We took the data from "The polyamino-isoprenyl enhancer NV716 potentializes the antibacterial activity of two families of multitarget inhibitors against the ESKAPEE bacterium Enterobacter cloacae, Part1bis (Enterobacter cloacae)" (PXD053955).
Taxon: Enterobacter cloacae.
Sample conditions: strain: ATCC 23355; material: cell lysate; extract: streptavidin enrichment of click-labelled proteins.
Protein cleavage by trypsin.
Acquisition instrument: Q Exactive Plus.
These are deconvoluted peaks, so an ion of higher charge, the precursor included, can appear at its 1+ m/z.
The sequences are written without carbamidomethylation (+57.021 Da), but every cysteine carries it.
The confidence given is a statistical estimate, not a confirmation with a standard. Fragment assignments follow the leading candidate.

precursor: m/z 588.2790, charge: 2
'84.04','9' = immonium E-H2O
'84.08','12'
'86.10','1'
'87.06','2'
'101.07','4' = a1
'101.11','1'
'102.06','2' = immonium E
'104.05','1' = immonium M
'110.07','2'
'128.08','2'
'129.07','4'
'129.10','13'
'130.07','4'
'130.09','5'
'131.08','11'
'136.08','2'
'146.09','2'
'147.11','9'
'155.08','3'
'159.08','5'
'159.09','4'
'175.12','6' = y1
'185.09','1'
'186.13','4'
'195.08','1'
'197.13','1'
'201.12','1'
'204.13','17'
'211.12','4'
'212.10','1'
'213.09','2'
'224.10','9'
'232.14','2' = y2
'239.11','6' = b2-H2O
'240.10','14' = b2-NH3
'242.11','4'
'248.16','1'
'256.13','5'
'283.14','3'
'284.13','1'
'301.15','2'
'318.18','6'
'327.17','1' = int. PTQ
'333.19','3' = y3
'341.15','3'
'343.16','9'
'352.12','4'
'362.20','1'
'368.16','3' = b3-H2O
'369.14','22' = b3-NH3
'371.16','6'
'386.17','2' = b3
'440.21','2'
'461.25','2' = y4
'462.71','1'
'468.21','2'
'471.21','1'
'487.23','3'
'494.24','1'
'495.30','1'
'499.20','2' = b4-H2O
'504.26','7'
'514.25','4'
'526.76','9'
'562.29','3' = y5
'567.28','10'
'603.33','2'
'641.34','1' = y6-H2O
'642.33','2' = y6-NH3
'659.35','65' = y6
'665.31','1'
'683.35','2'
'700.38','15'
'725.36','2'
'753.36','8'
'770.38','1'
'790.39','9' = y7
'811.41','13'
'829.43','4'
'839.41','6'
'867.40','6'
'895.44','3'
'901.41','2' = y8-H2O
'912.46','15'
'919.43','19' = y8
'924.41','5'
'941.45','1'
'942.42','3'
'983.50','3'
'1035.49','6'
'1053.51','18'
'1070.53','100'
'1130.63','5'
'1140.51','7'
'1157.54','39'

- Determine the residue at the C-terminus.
  The residue is arginine (R).

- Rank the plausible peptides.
  QQEMPTQTGR
Probability correct: 99%

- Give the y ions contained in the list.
  y1, y2, y3, y4, y5, y6, y7 and y8.

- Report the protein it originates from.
  D-aminoacyl-tRNA deacylase (dtd, A0A7H8UB69), residues 115 to 124.

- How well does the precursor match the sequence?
  Computed m/z 588.2773, giving +2.9 ppm error.